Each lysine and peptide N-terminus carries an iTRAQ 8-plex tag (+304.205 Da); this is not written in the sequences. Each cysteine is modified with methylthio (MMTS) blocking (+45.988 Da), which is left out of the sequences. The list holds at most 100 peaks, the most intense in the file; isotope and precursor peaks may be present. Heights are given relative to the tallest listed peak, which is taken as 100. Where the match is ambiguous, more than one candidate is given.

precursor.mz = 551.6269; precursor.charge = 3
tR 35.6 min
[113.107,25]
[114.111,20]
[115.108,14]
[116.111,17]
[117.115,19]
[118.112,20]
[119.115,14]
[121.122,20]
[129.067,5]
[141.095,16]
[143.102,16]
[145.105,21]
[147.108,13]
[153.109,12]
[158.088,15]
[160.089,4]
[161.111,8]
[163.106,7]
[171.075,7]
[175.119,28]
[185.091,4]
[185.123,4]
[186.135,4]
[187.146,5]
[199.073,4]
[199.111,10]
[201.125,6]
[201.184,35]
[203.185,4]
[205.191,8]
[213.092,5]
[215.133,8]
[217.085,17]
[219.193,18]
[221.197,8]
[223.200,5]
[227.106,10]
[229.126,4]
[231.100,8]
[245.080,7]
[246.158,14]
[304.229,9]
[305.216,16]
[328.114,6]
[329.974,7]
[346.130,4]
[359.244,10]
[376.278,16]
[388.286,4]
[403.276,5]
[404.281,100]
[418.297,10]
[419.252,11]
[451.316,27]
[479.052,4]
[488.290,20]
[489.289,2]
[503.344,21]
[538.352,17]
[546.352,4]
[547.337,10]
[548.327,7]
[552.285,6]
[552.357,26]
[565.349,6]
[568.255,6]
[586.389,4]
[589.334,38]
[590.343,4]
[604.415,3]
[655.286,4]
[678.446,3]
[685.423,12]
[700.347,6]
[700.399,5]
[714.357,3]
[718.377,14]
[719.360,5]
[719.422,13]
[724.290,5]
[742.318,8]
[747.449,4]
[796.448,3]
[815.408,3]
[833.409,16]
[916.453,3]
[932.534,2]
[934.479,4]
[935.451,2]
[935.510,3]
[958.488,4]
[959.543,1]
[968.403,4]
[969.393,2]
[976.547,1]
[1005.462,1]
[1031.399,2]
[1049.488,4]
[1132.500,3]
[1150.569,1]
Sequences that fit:
1. VVTDTDETELAR	very strong, 99%
Modified residues: only the fixed ones
Elemental formula: C62[13C]7H117N18[15N]O27
Calculated mass: 1651.8571 Da
Precursor mass error: +1.0 ppm
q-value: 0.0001
Measured neutral mass: 1651.859 Da
Identified fragments:
mz,ion
113.11,tag reporter
114.11,tag reporter
115.11,tag reporter
116.11,tag reporter
117.12,tag reporter
118.11,tag reporter
119.12,tag reporter
121.12,tag reporter
175.12,y1
229.13,y2-NH3
246.16,y2
305.22,intact tag
328.11,int. TDE-H2O
346.13,int. TDE
359.24,y3
404.28,b1
488.29,y4
489.29,y4 iso1
503.34,b2
586.39,b3-H2O
589.33,y5
718.38,y6
719.42,b4
815.41,y7-H2O
833.41,y7
916.45,y8-H2O
935.51,b6
1049.49,y9
1132.50,y10-H2O

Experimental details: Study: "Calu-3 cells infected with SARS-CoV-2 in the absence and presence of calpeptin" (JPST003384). Taxon: Homo sapiens. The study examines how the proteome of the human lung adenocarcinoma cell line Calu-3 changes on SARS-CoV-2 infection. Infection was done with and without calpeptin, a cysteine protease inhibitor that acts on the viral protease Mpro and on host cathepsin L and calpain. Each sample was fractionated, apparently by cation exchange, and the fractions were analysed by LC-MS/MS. Experimental condition: strain: Calu-3; material: cells. Proteolysis was carried out with trypsin. Instrument | TripleTOF 5600.